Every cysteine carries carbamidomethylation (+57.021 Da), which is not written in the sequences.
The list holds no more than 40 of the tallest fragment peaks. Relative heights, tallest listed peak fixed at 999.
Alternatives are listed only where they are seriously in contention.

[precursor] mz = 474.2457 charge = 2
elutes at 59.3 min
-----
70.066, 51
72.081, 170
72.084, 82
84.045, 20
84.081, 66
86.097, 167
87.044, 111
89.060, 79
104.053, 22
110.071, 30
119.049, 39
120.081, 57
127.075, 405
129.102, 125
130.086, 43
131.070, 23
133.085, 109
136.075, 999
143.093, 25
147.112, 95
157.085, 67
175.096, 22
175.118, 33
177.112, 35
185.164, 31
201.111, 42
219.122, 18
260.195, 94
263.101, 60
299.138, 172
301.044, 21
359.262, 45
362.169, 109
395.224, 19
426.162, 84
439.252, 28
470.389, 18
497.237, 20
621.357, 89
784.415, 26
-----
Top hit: YYFDVIK (near certain)
Modifications: none
Chemical formula: C48H66N8O12
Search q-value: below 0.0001
Observed mass: 946.477 Da
Order not fixed by the main ion series: F3-D4
Identified fragments:
ion	m/z
imm(Y)	136.075
a2	299.138
imm(V)	72.081
imm(L/I)	86.097
y1-H2O	129.102
internal-FDV	362.169
y1	147.112
y2	260.195
y5	621.357
internal-YFD	426.162
imm(K-NH3)	84.081
internal-FD	263.101
imm(F)	120.081
y3	359.262
y1-NH3	130.086
y6	784.415

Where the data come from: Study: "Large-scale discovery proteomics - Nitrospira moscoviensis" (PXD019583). The biological source of the sample is Nitrospira moscoviensis. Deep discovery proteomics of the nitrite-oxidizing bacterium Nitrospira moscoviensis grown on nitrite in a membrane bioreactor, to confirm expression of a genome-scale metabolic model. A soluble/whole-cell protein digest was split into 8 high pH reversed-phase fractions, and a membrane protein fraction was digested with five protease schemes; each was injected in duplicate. The digesting enzyme was trypsin. These spectra were measured on Q Exactive.